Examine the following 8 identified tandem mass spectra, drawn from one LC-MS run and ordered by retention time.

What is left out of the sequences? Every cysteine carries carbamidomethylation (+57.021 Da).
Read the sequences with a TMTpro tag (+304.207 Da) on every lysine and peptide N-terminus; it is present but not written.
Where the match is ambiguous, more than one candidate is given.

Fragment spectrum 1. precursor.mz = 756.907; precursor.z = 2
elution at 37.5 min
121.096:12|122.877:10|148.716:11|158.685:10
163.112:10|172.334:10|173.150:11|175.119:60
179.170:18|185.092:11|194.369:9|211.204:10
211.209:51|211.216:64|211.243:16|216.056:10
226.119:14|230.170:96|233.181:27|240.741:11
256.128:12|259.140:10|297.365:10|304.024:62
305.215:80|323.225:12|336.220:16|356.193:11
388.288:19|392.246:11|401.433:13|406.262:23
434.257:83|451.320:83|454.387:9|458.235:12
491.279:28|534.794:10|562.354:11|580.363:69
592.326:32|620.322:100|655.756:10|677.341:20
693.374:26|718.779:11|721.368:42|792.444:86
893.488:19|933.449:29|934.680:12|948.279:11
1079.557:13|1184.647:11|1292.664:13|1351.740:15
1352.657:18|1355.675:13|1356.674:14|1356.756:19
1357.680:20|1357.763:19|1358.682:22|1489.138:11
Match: EGETPDEK (99%)
Modified residues: only the fixed ones; Elemental formula: C52[13C]14H107N11[15N]4O24; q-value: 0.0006; Precursor neutral mass: 1511.799 Da
Labelled peaks: 620.322 [b3], 792.444 [y4], 434.257 [b1], 451.320 [y1], 305.215 [whole tag], 580.363 [y2], 721.368 [b4], 592.326 [a3], 933.449 [b6], 491.279 [b2], 693.374 [a4], 406.262 [a1], 893.488 [y5], 1079.557 [y7], 562.354 [y2-H2O]

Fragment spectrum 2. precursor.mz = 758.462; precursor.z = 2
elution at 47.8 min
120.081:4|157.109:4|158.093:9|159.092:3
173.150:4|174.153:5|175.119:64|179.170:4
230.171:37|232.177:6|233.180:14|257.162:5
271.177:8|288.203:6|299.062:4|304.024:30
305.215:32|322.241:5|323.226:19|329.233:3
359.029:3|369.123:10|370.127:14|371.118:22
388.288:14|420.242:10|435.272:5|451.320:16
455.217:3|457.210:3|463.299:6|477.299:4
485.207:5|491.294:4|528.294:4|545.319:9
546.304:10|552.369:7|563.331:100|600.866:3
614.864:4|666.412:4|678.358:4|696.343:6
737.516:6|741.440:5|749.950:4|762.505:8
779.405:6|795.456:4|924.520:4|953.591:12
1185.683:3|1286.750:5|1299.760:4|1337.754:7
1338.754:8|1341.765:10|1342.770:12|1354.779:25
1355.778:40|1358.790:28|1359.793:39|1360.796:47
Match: KTDQFLR (99%)
Modified residues: only the fixed ones; Elemental formula: C56[13C]14H116N14[15N]4O18; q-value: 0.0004; Precursor neutral mass: 1514.909 Da
Labelled peaks: 563.331 [y4], 175.119 [y1], 305.215 [whole tag], 953.591 [b3], 546.304 [y4-NH3], 545.319 [y4-H2O], 158.093 [y1-NH3], 271.177 [y2-NH3], 779.405 [y6], 288.203 [y2], 737.516 [b1], 435.272 [y3], 749.950 [precursor-NH3²⁺], 157.109 [y1-H2O], 678.358 [y5], 614.864 [b5²⁺], 120.081 [immonium F]

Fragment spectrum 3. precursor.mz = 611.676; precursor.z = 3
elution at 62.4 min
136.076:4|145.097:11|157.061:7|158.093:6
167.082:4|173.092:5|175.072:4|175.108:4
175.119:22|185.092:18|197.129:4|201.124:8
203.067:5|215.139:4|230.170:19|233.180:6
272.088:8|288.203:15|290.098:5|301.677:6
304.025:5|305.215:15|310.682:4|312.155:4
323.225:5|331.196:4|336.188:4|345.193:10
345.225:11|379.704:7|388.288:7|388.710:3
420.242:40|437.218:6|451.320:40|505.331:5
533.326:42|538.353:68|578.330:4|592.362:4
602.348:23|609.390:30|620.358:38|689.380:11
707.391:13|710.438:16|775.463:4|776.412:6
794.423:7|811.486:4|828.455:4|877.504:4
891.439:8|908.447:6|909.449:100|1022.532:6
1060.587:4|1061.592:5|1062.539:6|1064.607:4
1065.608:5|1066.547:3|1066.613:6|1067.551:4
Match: DLSSSDLTTASK (99%)
Modified residues: only the fixed ones; Elemental formula: C65[13C]14H135N15[15N]4O29; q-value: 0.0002; Precursor neutral mass: 1832.006 Da
Labelled peaks: 909.449 [b6], 538.353 [y2], 533.326 [b2], 420.242 [b1], 451.320 [y1], 620.358 [b3], 609.390 [y3], 602.348 [b3-H2O], 710.438 [y4], 305.215 [whole tag], 707.391 [b4], 689.380 [b4-H2O], 145.097 [internal TA-CO], 272.088 [internal SSD-H2O], 891.439 [b6-H2O], 201.124 [internal LS], 157.061 [internal SS-H2O], 794.423 [b5], 776.412 [b5-H2O], 1022.532 [b7], 290.098 [internal SSD], 203.067 [internal SD], 505.331 [a2], 173.092 [internal TA], 197.129 [internal LT-H2O], 811.486 [y5], 592.362 [a3], 175.072 [internal SS], 215.139 [internal LT]

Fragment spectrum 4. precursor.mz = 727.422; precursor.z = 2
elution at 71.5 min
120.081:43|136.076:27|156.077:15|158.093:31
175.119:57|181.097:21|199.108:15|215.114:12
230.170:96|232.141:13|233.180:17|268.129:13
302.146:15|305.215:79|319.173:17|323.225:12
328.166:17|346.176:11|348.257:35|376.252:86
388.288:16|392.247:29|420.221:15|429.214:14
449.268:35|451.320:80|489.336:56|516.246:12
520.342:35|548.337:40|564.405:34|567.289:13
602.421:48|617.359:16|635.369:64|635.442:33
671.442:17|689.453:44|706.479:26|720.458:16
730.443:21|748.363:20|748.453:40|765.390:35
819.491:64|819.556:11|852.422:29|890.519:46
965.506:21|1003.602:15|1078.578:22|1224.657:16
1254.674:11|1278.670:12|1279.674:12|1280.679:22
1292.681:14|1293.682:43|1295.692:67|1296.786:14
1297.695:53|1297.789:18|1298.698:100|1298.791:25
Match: ALLSPTFTSGR (99%)
Modified residues: only the fixed ones; Elemental formula: C59[13C]7H109N15[15N]2O19; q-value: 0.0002; Precursor neutral mass: 1452.829 Da
Labelled peaks: 376.252 [b1], 305.215 [whole tag], 175.119 [y1], 489.336 [b2], 602.421 [b3], 689.453 [b4], 120.081 [immonium F], 348.257 [a1], 765.390 [y7], 158.093 [y1-NH3], 852.422 [y8], 965.506 [y9], 748.363 [y7-NH3], 671.442 [b4-H2O], 319.173 [y3], 328.166 [internal PTF-H2O], 302.146 [y3-NH3], 420.221 [y4], 567.289 [y5], 232.141 [y2], 215.114 [y2-NH3], 346.176 [internal PTF]

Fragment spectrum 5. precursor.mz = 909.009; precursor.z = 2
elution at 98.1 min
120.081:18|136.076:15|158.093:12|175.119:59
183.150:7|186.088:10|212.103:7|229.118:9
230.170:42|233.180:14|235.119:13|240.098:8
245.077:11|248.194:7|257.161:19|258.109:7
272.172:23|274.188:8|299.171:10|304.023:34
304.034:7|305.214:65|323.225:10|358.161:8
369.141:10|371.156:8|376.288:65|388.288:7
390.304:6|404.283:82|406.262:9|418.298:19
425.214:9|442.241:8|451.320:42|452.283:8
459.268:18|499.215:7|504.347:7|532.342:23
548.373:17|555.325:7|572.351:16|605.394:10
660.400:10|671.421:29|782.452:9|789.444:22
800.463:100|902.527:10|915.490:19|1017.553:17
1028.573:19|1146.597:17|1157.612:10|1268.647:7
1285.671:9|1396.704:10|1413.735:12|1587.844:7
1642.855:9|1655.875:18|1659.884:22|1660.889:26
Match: VQQEIDEVIGQVR (99%)
Modified residues: only the fixed ones; Elemental formula: C72[13C]7H134N20[15N]2O26; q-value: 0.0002; Precursor neutral mass: 1816.003 Da
Labelled peaks: 800.463 [y7], 404.283 [b1], 305.214 [whole tag], 376.288 [a1], 175.119 [y1], 671.421 [y6], 532.342 [b2], 789.444 [b4], 257.161 [y2-NH3], 915.490 [y8], 1028.573 [y9], 459.268 [y4], 1146.597 [b7], 1017.553 [b6], 572.351 [y5], 1413.735 [y12], 158.093 [y1-NH3], 245.077 [internal DE], 1157.612 [y10], 299.171 [internal IGQ], 1396.704 [y12-NH3], 660.400 [b3], 186.088 [internal GQ], 902.527 [b5], 229.118 [internal ID], 782.452 [y7-H2O], 1285.671 [y11], 442.241 [y4-NH3], 240.098 [internal QE-H2O], 274.188 [y2], 358.161 [internal EID], 555.325 [y5-NH3], 1268.647 [y11-NH3], 258.109 [internal QE], 504.347 [a2]

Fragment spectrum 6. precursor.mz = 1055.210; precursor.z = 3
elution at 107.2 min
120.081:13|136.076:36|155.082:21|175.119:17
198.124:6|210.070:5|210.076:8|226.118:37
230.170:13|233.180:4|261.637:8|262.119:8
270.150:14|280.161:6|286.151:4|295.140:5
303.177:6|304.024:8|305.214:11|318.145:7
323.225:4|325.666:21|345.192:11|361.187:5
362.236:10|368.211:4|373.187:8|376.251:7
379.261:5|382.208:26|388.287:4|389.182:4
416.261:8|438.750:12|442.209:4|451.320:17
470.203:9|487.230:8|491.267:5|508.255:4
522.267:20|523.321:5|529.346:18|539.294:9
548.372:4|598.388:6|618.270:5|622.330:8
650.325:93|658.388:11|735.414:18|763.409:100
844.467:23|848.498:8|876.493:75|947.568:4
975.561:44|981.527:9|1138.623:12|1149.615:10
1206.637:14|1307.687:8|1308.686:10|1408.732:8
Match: GCQLLVYPGAFNMTTGPAHWELLQR (99%)
Modified residues: only the fixed ones; Elemental formula: C137[13C]7H220N36[15N]2O38S2; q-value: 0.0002; Precursor neutral mass: 3162.608 Da
Labelled peaks: 763.409 [b4], 650.325 [b3], 876.493 [b5], 975.561 [b6], 226.118 [internal PGA], 136.076 [immonium Y], 844.467 [y6], 155.082 [internal PG], 522.267 [b2], 735.414 [a4], 529.346 [y4], 175.119 [y1], 1206.637 [y10], 120.081 [immonium F], 1138.623 [b7], 658.388 [y5], 305.214 [whole tag], 1308.686 [y11+i], 362.236 [b1], 1149.615 [y9], 981.527 [y7], 416.261 [y3], 487.230 [internal PGAFN], 622.330 [a3], 373.187 [internal PGAF], 1408.732 [y12], 848.498 [a5], 1307.687 [y11], 262.119 [internal FN], 318.145 [internal YPG], 303.177 [y2], 491.267 [y7²⁺], 618.270 [internal PGAFNM], 286.151 [y2-NH3], 389.182 [internal YPGA], 947.568 [a6]

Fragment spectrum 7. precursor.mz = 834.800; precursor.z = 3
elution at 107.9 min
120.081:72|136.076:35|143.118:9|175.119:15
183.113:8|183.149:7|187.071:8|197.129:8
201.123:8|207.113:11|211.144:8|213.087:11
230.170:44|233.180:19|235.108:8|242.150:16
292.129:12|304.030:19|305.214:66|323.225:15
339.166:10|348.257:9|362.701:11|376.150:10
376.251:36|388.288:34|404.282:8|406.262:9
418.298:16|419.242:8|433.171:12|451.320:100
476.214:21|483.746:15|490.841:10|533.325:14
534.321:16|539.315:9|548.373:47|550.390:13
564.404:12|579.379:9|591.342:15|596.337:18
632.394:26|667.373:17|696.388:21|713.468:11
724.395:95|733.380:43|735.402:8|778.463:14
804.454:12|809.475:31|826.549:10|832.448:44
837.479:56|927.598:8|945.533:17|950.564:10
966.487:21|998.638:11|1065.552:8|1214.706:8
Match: AGEGGGVIQGSASEATLVALLAAR (90%)
Modified residues: only the fixed ones; Elemental formula: C101[13C]7H185N29[15N]2O36; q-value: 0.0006; Precursor neutral mass: 2501.378 Da
Labelled peaks: 305.214 [whole tag], 832.448 [b7], 733.380 [b6], 376.251 [b1], 945.533 [b8], 534.321 [a3], 175.119 [y1], 804.454 [a7], 713.468 [y7], 998.638 [y10], 826.549 [y8], 348.257 [a1], 927.598 [y9], 1214.706 [y12]

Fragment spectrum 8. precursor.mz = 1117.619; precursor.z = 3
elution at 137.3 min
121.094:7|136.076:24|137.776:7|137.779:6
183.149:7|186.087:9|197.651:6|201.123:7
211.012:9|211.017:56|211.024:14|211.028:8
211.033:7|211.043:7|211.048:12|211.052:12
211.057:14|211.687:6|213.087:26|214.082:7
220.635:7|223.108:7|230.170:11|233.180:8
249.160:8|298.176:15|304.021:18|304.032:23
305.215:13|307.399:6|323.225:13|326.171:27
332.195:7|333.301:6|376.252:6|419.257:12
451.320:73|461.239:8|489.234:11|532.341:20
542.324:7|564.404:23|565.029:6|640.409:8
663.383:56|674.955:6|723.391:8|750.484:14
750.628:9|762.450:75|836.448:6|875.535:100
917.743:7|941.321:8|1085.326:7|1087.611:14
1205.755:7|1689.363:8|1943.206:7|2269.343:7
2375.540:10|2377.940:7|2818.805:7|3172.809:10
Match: NIMVIPDLYLNAGGVTVSYFEWLK (90%)
Modified residues: only the fixed ones; Elemental formula: C146[13C]14H246N30[15N]4O41S; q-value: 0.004; Precursor neutral mass: 3349.835 Da
Labelled peaks: 875.535 [b5], 762.450 [b4], 451.320 [y1], 663.383 [b3], 326.171 [internal IPD], 213.087 [internal PD], 136.076 [immonium Y], 564.404 [y2], 532.341 [b2], 1087.611 [b7], 750.484 [y3], 305.215 [whole tag], 419.257 [b1], 489.234 [internal PDLY], 186.087 [internal NA], 201.123 [internal VT]

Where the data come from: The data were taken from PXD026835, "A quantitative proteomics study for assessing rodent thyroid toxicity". The sample material stems from Rattus norvegicus. Experimental condition: strain: Wistar (RjHan:WI), male; material: liver; fraction: 1. Protein cleavage by trypsin. Which instrument and fragmentation? Q Exactive HF and HCD.